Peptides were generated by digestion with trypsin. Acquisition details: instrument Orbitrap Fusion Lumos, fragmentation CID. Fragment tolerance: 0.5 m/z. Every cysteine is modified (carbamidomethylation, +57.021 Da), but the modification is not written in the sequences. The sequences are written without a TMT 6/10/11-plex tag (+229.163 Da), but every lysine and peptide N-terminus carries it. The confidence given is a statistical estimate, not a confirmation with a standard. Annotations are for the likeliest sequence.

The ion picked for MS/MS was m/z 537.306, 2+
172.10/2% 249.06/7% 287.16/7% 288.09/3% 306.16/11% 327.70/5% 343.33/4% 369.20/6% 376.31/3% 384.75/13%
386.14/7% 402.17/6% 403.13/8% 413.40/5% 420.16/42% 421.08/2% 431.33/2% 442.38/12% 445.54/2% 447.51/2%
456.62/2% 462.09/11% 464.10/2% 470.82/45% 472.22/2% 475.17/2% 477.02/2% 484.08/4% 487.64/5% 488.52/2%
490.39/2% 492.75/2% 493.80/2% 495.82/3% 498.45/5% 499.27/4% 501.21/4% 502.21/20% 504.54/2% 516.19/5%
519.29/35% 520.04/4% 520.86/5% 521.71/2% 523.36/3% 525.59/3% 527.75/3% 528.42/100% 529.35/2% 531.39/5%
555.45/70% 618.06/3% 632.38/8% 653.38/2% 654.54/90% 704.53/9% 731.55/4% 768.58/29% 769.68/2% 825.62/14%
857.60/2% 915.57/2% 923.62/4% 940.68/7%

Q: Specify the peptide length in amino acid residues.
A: Peptide length = 8 residues.

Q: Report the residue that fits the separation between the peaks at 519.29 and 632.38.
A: Subtraction gives 113.09, which matches the residue mass of leucine or isoleucine (L/I) (113.08).

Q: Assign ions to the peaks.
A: y2 +DD at 249.06; y3 +G at 306.16; y4 +N at 420.16; y5 +V at 519.29; y6 +I at 632.38; y7 +V at 731.55; b1 +L at 343.33; b2 +V at 442.38; b3 +I at 555.45; b4 +V at 654.54; b5 +N at 768.58; b6 +G at 825.62; b7 +D at 940.68; y4-H2O at 402.17; y4-NH3 at 403.13; y5-H2O at 501.21; y5-NH3 at 502.21; b7-NH3 at 923.62; p-H2O^2+ at 528.42; y4 M+1 at 421.08; b5 M+1 at 769.68

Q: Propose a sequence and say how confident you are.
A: LVIVNGDD
P(correct): 0.99
Alternatives: n/a

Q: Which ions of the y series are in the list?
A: y2, y3, y4, y5, y6 and y7.